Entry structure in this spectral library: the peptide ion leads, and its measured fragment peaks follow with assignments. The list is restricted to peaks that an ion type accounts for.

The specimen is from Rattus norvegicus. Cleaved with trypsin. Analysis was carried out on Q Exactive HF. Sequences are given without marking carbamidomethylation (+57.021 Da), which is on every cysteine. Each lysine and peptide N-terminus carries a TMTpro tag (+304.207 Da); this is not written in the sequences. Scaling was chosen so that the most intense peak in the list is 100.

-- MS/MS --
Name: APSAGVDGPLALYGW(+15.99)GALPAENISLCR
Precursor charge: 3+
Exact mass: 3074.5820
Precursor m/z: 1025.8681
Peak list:
136.0757; 11% [Imm-Y]
155.0816; 2% [internal GP]
159.0917; 4% [Imm-W]
169.0971; 2% [internal PA]
175.1190; 7% [y1]
183.1492; 8% [internal PL-CO]
211.1441; 3% [internal PL]
260.1043; 2% [internal GW(+15.99)]
268.1659; 3% [internal GPL]
270.1087; 3% [internal DGP]
282.1815; 4% [internal PLA]
305.2147; 4% [cleaved tag]
335.1499; 3% [y2]
348.2569; 7% [a1]
376.2518; 20% [b1]
412.1833; 3% [internal PAEN]
448.2333; 4% [y3]
525.2672; 2% [internal PAENI]
527.2469; 2% [internal PSAGVD]
535.2664; 6% [y4]
560.3370; 4% [b3]
613.3639; 3% [b4-H2O]
631.3740; 7% [b4]
648.3505; 2% [y5]
688.3957; 18% [b5]
759.4698; 4% [a6]
762.3910; 8% [y6]
787.4640; 27% [b6]
884.4788; 5% [b7-H2O]
891.4359; 5% [y7]
902.4918; 27% [b7]
941.5012; 5% [b8-H2O]
959.5123; 56% [b8]
962.4684; 4% [y8]
1038.5547; 6% [b9-H2O]
1042.5020; 4% [y9-NH3]
1056.5651; 28% [b9]
1059.5256; 100% [y9]
1141.6573; 6% [a10]
1151.6390; 5% [b10-H2O]
1169.6501; 25% [b10]
1172.6104; 18% [y10]
1222.6732; 2% [b11-H2O]
1240.6873; 26% [b11]
1243.6477; 11% [y11]
1300.6687; 18% [y12]
1353.7714; 11% [b12]
1484.7325; 38% [y13-H2O]
1502.7432; 6% [y13]
1516.8403; 4% [b13]
1541.7524; 10% [y14-H2O]
1559.7642; 20% [y14]
1573.8604; 4% [b14]
1704.8169; 3% [y15-H2O]
1722.8278; 12% [y15]
1832.9498; 5% [b16]
1835.9152; 4% [y16]
Assignment confidence: probable

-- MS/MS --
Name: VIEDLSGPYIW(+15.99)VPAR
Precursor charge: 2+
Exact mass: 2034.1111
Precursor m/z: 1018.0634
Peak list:
136.0757; 3% [Imm-Y]
158.0923; 1% [y1-NH3]
159.0916; 1% [Imm-W]
175.1191; 7% [y1]
305.2148; 10% [cleaved tag]
326.1829; 5% [y3-NH3]
343.2092; 8% [y3]
376.2883; 8% [a1]
404.2832; 22% [b1]
442.2774; 3% [y4]
489.3731; 1% [a2]
517.3672; 7% [b2]
576.2834; 2% [internal PYIW(+15.99)]
644.3528; 4% [y5]
646.4103; 5% [b3]
757.4321; 2% [y6]
761.4366; 19% [b4]
846.5284; 2% [a5]
874.5209; 9% [b5]
943.5424; 3% [b6-H2O]
961.5553; 8% [b6]
1000.5642; 5% [b7-H2O]
1074.5741; 8% [y9]
1161.6058; 9% [y10]
1250.6993; 2% [a9]
1274.6913; 31% [y11]
1278.6949; 4% [b9]
1363.7852; 1% [a10]
1389.7177; 9% [y12]
1391.7804; 3% [b10]
1518.7609; 11% [y13]
1593.8523; 1% [b11]
1631.8447; 19% [y14]
1692.9192; 1% [b12]
2035.1174; 100% [precursor]
Assignment confidence: probable

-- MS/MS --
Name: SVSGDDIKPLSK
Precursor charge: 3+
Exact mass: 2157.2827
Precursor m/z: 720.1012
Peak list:
305.2145; 18% [cleaved tag]
392.2472; 7% [b1]
451.3200; 24% [y1]
491.3156; 4% [b2]
538.3522; 10% [y2]
578.3475; 3% [b3]
651.4362; 14% [y3]
748.4896; 54% [y4]
750.3962; 8% [b5]
865.4225; 22% [b6]
884.0312; 2% [y11++]
978.5055; 6% [b7]
1180.7922; 9% [y5]
1293.8756; 10% [y6]
1382.8170; 7% [a8]
1408.9023; 5% [y7]
1410.8092; 32% [b8]
1620.9456; 5% [b10]
1667.9890; 4% [y10]
2158.2976; 100% [precursor]
Assignment confidence: confident